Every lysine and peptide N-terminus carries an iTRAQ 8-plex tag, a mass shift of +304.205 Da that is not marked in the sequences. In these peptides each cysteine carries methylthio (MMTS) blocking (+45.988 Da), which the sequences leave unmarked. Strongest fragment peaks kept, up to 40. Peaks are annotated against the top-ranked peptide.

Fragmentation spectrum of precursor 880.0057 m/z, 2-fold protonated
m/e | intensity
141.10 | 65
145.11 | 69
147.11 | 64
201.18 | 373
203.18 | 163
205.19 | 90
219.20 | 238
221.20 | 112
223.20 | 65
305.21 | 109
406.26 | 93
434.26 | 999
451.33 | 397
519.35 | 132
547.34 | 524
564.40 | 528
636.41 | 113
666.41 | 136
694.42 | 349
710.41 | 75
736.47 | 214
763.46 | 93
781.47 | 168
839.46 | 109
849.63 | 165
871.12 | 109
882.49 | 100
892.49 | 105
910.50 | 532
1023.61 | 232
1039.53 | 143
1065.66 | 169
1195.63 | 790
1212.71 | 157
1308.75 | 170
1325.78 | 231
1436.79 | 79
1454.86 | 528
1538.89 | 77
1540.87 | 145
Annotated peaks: [(451.33, "y1 +K"), (564.40, "y2 +I"), (736.47, "y4 +GD"), (849.63, "y5 +I"), (1065.66, "y7 +SE"), (1212.71, "y8 +F"), (1325.78, "y9 +L"), (434.26, "b1 +E"), (547.34, "b2 +L"), (694.42, "b3 +F"), (781.47, "b4 +S"), (910.50, "b5 +E"), (1023.61, "b6 +I"), (1195.63, "b8 +GD"), (1308.75, "b9 +I"), (763.46, "b4-H2O"), (892.49, "b5-H2O"), (406.26, "a1"), (519.35, "a2"), (666.41, "a3"), (882.49, "a5"), (871.12, "p-H2O²⁺")]
Possible peptides:
- ELFSEIGDIK [99%]
PTMs: only the fixed ones
Molecular formula: C66[13C]14H131N17[15N]2O24
Matched intensity: 71%
Bonds covered: 8 of 9
Neutral mass: 1757.997 Da

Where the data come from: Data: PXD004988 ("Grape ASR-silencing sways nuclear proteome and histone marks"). The sample under study is from Vitis vinifera. Conditions of this sample: strain: 41B embryogenic cell line; material: nuclei of embryogenic suspension cells; medium: half-strength MS medium with glycerol, maltose and naphthoxyacetic acid; extract: NaCl fraction (nucleosolic proteins); itraq mix: wild type (4 channels) and VvMSA-RNAi (4 channels). The protein sample was treated with trypsin for digestion. These spectra were measured on LTQ Orbitrap Velos. Low-resolution MS/MS; allow 0.5 m/z on fragment masses.